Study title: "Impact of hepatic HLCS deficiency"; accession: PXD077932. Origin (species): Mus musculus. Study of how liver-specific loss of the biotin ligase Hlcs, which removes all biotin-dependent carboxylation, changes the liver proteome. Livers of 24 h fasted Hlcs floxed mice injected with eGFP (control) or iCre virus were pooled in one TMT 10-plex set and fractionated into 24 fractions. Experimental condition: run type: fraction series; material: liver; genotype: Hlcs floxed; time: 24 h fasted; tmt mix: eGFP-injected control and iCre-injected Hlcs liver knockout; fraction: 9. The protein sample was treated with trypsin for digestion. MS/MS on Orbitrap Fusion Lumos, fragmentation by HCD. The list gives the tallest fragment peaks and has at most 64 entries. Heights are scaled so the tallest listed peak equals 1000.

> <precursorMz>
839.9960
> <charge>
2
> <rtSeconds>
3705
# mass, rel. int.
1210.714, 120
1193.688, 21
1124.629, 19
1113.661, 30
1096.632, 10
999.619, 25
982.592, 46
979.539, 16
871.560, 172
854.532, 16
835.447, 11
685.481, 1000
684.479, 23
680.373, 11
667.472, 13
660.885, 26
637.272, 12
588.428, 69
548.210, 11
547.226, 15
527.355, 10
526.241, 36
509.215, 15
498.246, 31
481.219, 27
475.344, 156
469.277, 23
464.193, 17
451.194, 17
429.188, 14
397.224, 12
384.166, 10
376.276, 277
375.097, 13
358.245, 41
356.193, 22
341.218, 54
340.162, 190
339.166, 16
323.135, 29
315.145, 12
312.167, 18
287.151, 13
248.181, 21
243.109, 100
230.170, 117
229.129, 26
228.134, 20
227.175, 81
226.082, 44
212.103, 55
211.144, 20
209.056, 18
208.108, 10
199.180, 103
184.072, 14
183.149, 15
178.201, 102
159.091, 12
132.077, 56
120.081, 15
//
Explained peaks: 376.28 (y1) | 475.34 (y2) | 588.43 (y3) | 685.48 (y4) | 871.56 (y5) | 999.62 (y6) | 1113.66 (y7) | 1210.71 (y8) | 227.18 (b2) | 341.22 (b3) | 469.28 (b4) | 680.37 (b6) | 667.47 (y4-18) | 854.53 (y5-17) | 982.59 (y6-17) | 1096.63 (y7-17) | 1193.69 (y8-17) | 199.18 (a2) | 183.15 (int. PL-28) | 211.14 (int. PL) | 212.10 (int. PN) | 228.13 (int. LN) | 243.11 (int. NQ) | 287.15 (int. QW-28) | 315.15 (int. QW) | 340.16 (int. NQP) | 356.19 (int. LNQ) | 397.22 (int. WPL) | 429.19 (int. NQW) | 526.24 (int. PNQW) | 159.09 (Imm-W) | 230.17 (cleaved tag)
Candidates, best first:
* LLNQPNQWPLVK(tmt), 99%
Molecular formula: C76[13C]4H128N19[15N]O19
Monoisotopic mass: 1677.9769 Da
Precursor mass error: +0.3 ppm
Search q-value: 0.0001
Organism: Mus musculus
Measured neutral mass: 1677.977 Da